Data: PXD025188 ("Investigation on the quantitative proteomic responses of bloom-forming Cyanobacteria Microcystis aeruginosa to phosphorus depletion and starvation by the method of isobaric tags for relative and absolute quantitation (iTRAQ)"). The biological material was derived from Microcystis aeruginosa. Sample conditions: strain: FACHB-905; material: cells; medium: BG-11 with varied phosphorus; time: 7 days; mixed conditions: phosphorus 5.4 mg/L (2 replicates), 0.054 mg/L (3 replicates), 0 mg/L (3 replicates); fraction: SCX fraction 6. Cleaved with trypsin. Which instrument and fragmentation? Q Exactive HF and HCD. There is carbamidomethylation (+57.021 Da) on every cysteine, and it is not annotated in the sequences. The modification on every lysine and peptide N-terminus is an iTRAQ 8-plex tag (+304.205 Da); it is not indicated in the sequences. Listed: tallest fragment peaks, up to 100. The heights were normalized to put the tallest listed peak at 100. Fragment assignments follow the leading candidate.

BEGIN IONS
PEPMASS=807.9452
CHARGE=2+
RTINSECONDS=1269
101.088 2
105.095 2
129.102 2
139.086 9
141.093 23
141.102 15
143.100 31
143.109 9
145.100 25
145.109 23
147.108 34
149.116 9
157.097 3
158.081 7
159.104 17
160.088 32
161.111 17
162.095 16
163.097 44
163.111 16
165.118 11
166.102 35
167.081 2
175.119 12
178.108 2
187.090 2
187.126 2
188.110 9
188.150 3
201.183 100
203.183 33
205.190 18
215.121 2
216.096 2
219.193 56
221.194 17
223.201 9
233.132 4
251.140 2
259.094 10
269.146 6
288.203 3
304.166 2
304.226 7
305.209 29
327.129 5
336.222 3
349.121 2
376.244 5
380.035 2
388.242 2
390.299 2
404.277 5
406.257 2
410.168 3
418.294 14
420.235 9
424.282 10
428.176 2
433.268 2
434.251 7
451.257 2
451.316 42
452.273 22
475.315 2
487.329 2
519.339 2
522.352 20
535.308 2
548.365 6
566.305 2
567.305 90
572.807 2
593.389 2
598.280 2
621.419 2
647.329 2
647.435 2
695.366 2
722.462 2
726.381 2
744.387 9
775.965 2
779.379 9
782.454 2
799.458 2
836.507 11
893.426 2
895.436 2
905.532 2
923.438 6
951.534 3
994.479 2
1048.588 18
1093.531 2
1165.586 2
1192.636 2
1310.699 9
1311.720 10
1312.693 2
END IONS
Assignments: y1+ +K at 451.316; y2+ +A at 522.352; y3+ +V at 621.419; y4+ +T at 722.462; y5+ +N at 836.507; y6+ +N(+0.98) at 951.534; y7+ +P at 1048.588; b1+ +F at 452.273; b2+ +D at 567.305; b4+ +PN(+0.98) at 779.379; b5+ +N at 893.426; b6+ +T at 994.479; b7+ +V at 1093.531; a1+ at 424.282; internal PN(+0.98)N at 327.129; internal PN(+0.98)NT at 428.176; internal PN(+0.98)NTVA at 598.280; intact tag at 305.209
Proposed peptide: FDPN(+0.98)NTVAK (near certain)
Elemental formula: C58[13C]14H115N17[15N]2O22 | Theoretical neutral mass: 1613.8874 Da | Precursor error: -7.2 ppm | Intensity explained: 25% | Bonds covered: 8 of 8 | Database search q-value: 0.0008 | Organism: Microcystis aeruginosa | Measured neutral mass: 1613.876 Da